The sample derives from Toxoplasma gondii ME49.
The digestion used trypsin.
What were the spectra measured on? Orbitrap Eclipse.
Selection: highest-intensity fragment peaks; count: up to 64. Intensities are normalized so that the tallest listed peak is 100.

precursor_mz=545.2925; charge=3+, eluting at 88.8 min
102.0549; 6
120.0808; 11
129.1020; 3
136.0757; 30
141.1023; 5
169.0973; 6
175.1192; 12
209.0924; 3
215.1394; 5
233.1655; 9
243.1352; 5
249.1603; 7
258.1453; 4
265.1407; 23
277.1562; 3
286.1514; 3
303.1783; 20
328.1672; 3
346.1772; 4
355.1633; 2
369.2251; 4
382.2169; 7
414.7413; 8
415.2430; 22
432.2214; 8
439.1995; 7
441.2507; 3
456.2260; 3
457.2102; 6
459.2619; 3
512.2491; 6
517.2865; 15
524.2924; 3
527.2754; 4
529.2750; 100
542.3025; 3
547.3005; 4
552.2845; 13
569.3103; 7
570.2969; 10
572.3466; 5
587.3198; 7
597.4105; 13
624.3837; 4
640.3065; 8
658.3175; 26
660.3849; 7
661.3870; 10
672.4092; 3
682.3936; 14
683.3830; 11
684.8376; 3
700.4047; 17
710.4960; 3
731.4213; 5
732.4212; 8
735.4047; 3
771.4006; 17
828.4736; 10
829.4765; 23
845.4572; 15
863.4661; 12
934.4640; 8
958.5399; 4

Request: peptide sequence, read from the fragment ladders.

Precursor record: m/z 545.2925 | charge 3+ | neutral mass 1632.856 Da.

The y-ion series, read from the C-terminus, with a start of 19.018 (water plus a proton):
y1 175.1192: +156.1014 = R
y2 303.1783: +128.0591 = Q
y3 432.2214: +129.0431 = E
y4 529.2750: +97.0536 = P
y5 658.3175: +129.0425 = E
y6 771.4006: +113.0831 = L/I
y7 934.4640: +163.0634 = Y
Beyond the last y ion, up to the whole peptide (MH+): 699.40 = a gap, left open

Reading from the N-terminal end, the b series starts at a proton (1.007):
b(n) 587.3198: +586.3125 = a gap, left open
b(n) 700.4047: +113.0849 = L/I
b(n) 863.4661: +163.0614 = Y

What the steps support is <gap 586.3125>LYLEPEQR; they leave the rest open. Any L could be I.

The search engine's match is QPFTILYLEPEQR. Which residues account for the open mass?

Gap 586.3125 -> QPFTI (586.311)
The peptide's calculated mass is 1632.851 Da.

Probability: 0.99
Fragment assignments: 102.0549 is E immonium, 120.0808 is F immonium, 136.0757 is Y immonium, 175.1192 is y1, 209.0924 is b2-NH3, 215.1394 is TI internal, 243.1352 is LE internal, 249.1603 is LY-CO internal, 265.1407 is y4²⁺, 277.1562 is LY internal, 286.1514 is y2-NH3, 303.1783 is y2, 328.1672 is PFT-H2O internal, 346.1772 is PFT internal, 355.1633 is PEQ internal, 432.2214 is y3, 456.2260 is b4-H2O, 457.2102 is b4-NH3, 459.2619 is PFTI internal, 512.2491 is y4-NH3, 529.2750 is y4, 569.3103 is b5-H2O, 570.2969 is b5-NH3, 572.3466 is PFTIL internal, 587.3198 is b5, 640.3065 is y5-H2O, 658.3175 is y5, 672.4092 is a6, 682.3936 is b6-H2O, 683.3830 is b6-NH3, 700.4047 is b6, 735.4047 is PFTILY internal, 771.4006 is y6, 845.4572 is b7-H2O, 863.4661 is b7, 934.4640 is y7, 958.5399 is b8-H2O
Probably co-isolated: LFPALSVWR (2+), giving 547.3005 is y4, 660.3849 is y5, 731.4213 is y6, 828.4736 is y7